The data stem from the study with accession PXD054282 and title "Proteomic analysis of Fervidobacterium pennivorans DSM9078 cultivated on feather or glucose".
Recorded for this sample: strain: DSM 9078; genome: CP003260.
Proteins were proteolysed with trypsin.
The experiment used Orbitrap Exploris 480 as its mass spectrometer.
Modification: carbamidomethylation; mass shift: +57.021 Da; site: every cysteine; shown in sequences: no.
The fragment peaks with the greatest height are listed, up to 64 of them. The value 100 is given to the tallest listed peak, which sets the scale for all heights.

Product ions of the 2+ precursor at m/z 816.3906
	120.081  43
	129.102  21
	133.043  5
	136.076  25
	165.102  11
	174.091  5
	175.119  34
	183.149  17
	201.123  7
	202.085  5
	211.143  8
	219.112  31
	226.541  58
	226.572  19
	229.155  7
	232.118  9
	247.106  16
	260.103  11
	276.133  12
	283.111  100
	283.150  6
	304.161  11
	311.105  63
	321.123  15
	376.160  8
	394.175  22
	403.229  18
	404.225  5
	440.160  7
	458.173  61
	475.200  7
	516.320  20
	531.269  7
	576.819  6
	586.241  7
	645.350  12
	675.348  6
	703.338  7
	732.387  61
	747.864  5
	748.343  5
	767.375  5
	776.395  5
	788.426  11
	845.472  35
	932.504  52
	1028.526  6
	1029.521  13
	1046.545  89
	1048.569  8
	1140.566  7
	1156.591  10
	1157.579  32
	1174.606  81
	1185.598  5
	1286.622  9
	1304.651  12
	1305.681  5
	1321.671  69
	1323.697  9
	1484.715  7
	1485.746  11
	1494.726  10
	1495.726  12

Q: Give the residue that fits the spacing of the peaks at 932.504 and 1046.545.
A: That is a gap of 114.041, so it matches asparagine (N) (residue mass 114.043).

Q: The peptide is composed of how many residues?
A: The peptide has 13 residues.

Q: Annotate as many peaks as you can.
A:
a2 283.111
y9 1046.545
y10 1174.606
y11 1321.671
b2 311.105
b3 458.173
y6 732.387
y8 932.504
imm F 120.081
y7 845.472
y1 175.119
y10-NH3 1157.579
imm Y 136.076
b3-CH4SO 394.175
y3 403.229
b2-CH4SO 247.106
y9-NH3 1029.521
y5 645.350
y11-NH3 1304.651
int. FQ 276.133
y2 304.161
y10-H2O 1156.591
int. SI 201.123
b3-H2O 440.160
y9-H2O 1028.526

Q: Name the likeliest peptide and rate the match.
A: M(ox)YFQNSISELVER
How sure: 99%

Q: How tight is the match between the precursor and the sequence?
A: Referenced to the computed m/z of 816.3903, the error is +0.3 ppm.

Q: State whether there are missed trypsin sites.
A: None present.